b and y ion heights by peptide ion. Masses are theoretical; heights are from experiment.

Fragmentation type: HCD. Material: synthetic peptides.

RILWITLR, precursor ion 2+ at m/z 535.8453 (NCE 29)
175.119|100 "y1"
288.203|6 "y2"
502.335|3 "y4"
569.356|17 "b4"
682.440|31 "b5"
688.414|19 "y5"
783.488|33 "b6"
801.498|39 "y6"
896.572|53 "b7"
914.582|56 "y7"

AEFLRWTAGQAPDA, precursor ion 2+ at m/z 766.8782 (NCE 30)
201.087|6 "b2"
205.082|4 "y2"
302.135|100 "y3"
348.155|3 "b3"
373.172|18 "y4"
488.256|1 "b8²⁺"
516.767|2 "b9²⁺"
558.252|1 "y6"
580.796|2 "b10²⁺"
616.315|4 "b11²⁺"
617.341|5 "b5"
803.420|3 "b6"
904.468|7 "b7"
975.505|9 "b8"
1032.526|7 "b9"
1072.517|2 "y10"
1160.585|22 "b10"
1185.601|1 "y11"
1231.622|47 "b11"

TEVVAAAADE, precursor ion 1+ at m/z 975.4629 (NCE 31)
148.060|9 "y1"
231.098|66 "b2"
263.087|17 "y2"
330.166|100 "b3"
334.124|14 "y3"
405.162|8 "y4"
429.234|36 "b4"
476.199|6 "y5"
500.271|33 "b5"
547.236|10 "y6"
571.309|52 "b6"
642.346|23 "b7"

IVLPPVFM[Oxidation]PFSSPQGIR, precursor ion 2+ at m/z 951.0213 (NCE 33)
175.119|3 "y1"
213.160|21 "b2"
326.244|2 "b3"
423.297|1 "b4"
494.764|2 "y9²⁺"
570.336|4 "y5"
657.368|3 "y6"
739.877|9 "y13²⁺"
744.400|3 "y7"
788.403|100 "y14²⁺"
844.945|2 "y15²⁺"
891.468|2 "y8"
988.521|31 "y9"
1135.556|4 "y10"
1282.625|5 "y11"
1478.746|5 "y13"
1575.799|4 "y14"

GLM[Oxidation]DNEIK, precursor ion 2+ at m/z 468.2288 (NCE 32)
147.113|35 "y1"
171.113|35 "b2"
260.197|34 "y2"
318.148|7 "b3"
383.176|9 "y6²⁺"
389.239|6 "y3"
439.718|10 "y7²⁺"
503.282|25 "y4"
618.309|62 "y5"
676.261|3 "b6"
765.345|100 "y6"

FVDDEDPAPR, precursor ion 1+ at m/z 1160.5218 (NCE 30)
272.172|3 "y2"
440.262|100 "y4"
555.289|2 "y5"
684.331|7 "y6"
799.358|6 "y7"
889.357|1 "b8"

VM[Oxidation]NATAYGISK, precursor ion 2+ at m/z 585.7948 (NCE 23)
147.113|4 "y1"
234.145|27 "y2"
247.111|84 "b2"
347.229|3 "y3"
361.154|18 "b3"
404.250|14 "y4"
432.191|32 "b4"
533.239|5 "b5"
536.261|56 "y10²⁺"
567.314|17 "y5"
604.276|4 "b6"
638.351|18 "y6"
739.398|51 "y7"
767.339|3 "b7"
810.436|18 "y8"
824.361|1 "b8"
924.479|100 "y9"
937.445|5 "b9"
1071.514|4 "y10"

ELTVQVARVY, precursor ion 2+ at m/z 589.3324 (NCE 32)
182.081|6 "y1"
243.134|16 "b2"
281.150|3 "y2"
344.182|11 "b3"
368.211|1 "y6²⁺"
437.251|9 "y3"
508.288|35 "y4"
571.309|1 "b5"
607.356|49 "y5"
735.415|100 "y6"
834.483|35 "y7"
897.515|4 "b8"
935.531|45 "y8"

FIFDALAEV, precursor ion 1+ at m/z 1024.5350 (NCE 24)
261.160|6 "b2"
318.166|3 "y3"
408.228|3 "b3"
431.250|3 "y4"
502.287|5 "y5"
523.255|15 "b4"
594.292|76 "b5"
617.314|3 "y6"
707.376|84 "b6"
764.383|11 "y7"
778.413|100 "b7"
907.456|91 "b8"